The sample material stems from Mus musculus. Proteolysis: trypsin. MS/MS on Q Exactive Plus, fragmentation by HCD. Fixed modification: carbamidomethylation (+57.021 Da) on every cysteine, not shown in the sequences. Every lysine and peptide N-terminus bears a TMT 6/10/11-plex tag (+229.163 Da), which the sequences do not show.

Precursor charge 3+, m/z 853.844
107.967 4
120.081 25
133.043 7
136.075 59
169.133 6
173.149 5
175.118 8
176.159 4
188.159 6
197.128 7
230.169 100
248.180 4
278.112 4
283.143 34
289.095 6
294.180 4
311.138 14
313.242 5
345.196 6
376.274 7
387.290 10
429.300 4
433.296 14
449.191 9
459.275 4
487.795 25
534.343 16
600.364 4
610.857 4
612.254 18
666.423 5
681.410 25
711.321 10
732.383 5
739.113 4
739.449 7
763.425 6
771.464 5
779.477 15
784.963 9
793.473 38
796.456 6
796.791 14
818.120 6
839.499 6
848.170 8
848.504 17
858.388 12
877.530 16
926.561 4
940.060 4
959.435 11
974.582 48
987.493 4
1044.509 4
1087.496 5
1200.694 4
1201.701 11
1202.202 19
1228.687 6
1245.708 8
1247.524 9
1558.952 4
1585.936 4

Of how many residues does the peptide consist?
Residue count: 17.

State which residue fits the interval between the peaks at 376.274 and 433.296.
The match is glycine (G): gap 57.022, residue mass 57.021.

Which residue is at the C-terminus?
Residue: lysine (K).

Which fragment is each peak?
376.274,y1+
433.296,y2+
534.343,y3+
681.410,y4+
877.530,y6+
974.582,y7+
487.795,y7++
666.423,y8++
739.113,y16+++
345.196,b1+
1228.687,b9+
1585.936,b10+
793.473,b10++
940.060,b13++
732.383,b4-NH3+
784.963,b10-NH3++
1200.694,a9+
848.170,precursor-NH3+++
294.180,int. PPV
120.081,F immonium
230.169,whole tag
739.449,y16+++ isotope
848.504,precursor-NH3+++ isotope

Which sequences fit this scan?
DRTFPTPIAKPPVFTGK
Chance of being right: 99%
Not ruled out: none